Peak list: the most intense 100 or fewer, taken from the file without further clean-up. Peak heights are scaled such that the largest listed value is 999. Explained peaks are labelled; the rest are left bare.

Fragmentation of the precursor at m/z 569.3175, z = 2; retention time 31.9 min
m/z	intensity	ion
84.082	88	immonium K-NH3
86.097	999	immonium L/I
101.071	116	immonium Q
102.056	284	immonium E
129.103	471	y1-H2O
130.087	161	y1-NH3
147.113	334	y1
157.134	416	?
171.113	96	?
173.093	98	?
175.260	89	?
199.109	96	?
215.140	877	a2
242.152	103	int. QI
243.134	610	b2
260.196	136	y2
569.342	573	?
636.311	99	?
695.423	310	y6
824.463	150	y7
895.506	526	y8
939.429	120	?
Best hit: LEAEGHQILK
Chance of being right: 0.99
Other candidates: none
Calculated monoisotopic mass: 1136.6190 Da
Measured neutral mass: 1136.620 Da
Residues the ladder does not order: L1-E2, G5-I8

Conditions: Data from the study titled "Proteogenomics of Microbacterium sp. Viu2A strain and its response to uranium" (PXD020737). The biological material was derived from Microbacterium sp. The proteins underwent trypsin digestion. Instrument | Q Exactive HF.